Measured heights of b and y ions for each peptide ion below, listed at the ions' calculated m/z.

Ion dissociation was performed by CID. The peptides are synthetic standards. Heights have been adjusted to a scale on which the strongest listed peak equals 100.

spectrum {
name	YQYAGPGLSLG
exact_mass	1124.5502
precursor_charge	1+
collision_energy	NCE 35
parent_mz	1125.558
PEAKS
446.261=2 [y5];
455.193=2 [b3];
526.230=2 [b4];
543.314=69 [y6];
583.251=4 [b5];
600.335=91 [y7];
671.372=35 [y8];
680.304=1 [b6];
737.325=9 [b7];
834.436=64 [y9];
850.409=100 [b8];
937.441=45 [b9];
962.494=2 [y10];
1050.526=99 [b10]
}

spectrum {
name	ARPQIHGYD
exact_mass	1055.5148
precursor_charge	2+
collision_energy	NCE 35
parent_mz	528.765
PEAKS
227.132=2 [b4++];
228.146=11 [b2];
297.108=7 [y2];
325.198=10 [b3];
352.204=33 [b6++];
354.130=7 [y3];
366.669=8 [y6++];
380.714=81 [b7++];
415.196=3 [y7++];
453.257=15 [b4];
462.246=100 [b8++];
491.188=33 [y4];
493.246=2 [y8++];
566.341=46 [b5];
604.273=5 [y5];
703.400=58 [b6];
732.331=17 [y6];
760.421=14 [b7];
829.384=29 [y7]
}

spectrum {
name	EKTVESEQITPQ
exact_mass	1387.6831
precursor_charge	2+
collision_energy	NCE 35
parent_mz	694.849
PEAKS
244.129=51 [y2];
258.145=1 [b2];
345.177=24 [y3];
458.261=4 [y4];
573.288=1 [b10++];
586.320=10 [y5];
587.304=13 [b5];
621.814=7 [b11++];
630.328=10 [y11++];
674.336=4 [b6];
715.362=3 [y6];
802.394=10 [y7];
803.378=11 [b7];
931.437=11 [y8];
1030.505=2 [y9];
1044.521=37 [b9];
1131.553=4 [y10];
1145.568=100 [b10]
}

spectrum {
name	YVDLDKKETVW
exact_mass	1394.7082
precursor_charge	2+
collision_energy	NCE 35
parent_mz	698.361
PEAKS
205.097=7 [y1];
263.139=38 [b2];
304.166=11 [y2];
378.166=63 [b3];
395.727=1 [y6++];
405.213=1 [y3];
453.240=3 [y7++];
491.250=8 [b4];
496.258=4 [b8++];
509.782=15 [y8++];
534.256=4 [y4];
546.782=6 [b9++];
567.295=96 [y9++];
596.316=100 [b10++];
606.277=25 [b5];
616.830=28 [y10++];
662.351=21 [y5];
734.372=6 [b6];
790.446=41 [y6];
862.467=13 [b7];
905.473=32 [y7];
991.509=14 [b8];
1018.557=18 [y8];
1092.557=17 [b9];
1133.584=37 [y9];
1191.626=31 [b10];
1232.652=1 [y10]
}

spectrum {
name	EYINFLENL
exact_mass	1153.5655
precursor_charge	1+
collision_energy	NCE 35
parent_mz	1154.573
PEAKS
375.187=21 [y3];
406.197=4 [b3];
488.271=9 [y4];
520.240=6 [b4];
635.340=19 [y5];
667.309=62 [b5];
749.383=36 [y6];
780.393=79 [b6];
862.467=19 [y7];
909.435=100 [b7];
1023.478=83 [b8]
}

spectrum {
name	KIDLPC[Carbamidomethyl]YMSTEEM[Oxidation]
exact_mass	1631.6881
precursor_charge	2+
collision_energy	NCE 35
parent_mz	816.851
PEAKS
295.096=7 [y2];
357.213=4 [b3];
424.138=5 [y3];
470.297=41 [b4];
525.186=7 [y4];
567.350=2 [b5];
612.218=27 [y5];
669.807=2 [b11++];
727.381=16 [b6];
734.328=7 [b12++];
743.259=23 [y6];
890.444=31 [b7];
906.322=13 [y7];
1021.485=56 [b8];
1066.353=3 [y8];
1108.517=16 [b9];
1163.405=100 [y9];
1209.564=12 [b10];
1276.489=6 [y10];
1338.607=21 [b11];
1391.516=4 [y11];
1467.649=17 [b12]
}

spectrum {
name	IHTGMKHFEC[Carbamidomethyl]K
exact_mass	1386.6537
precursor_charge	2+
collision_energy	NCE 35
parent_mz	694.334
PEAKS
251.150=46 [b2];
307.143=33 [y2];
334.681=6 [b6++];
352.198=12 [b3];
409.219=2 [b4];
436.186=8 [y3];
518.739=4 [y8++];
540.260=12 [b5];
541.266=8 [b9++];
569.263=29 [y9++];
583.254=25 [y4];
621.281=42 [b10++];
637.792=50 [y10++];
668.355=29 [b6];
720.313=44 [y5];
848.408=10 [y6];
952.482=13 [b8];
979.449=6 [y7];
1036.470=40 [y8];
1081.525=38 [b9];
1137.518=100 [y9];
1241.555=4 [b10]
}

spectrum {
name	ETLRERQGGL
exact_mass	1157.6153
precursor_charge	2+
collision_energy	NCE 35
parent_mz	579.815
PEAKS
189.123=2 [y2];
231.098=2 [b2];
246.145=2 [y3];
374.203=4 [y4];
393.217=11 [b6++];
408.228=2 [y7++];
457.246=7 [b7++];
464.770=11 [y8++];
485.757=7 [b8++];
500.283=13 [b4];
514.268=60 [b9++];
515.294=100 [y9++];
530.305=51 [y5];
629.325=22 [b5];
659.347=24 [y6];
785.426=4 [b6];
928.532=7 [y8]
}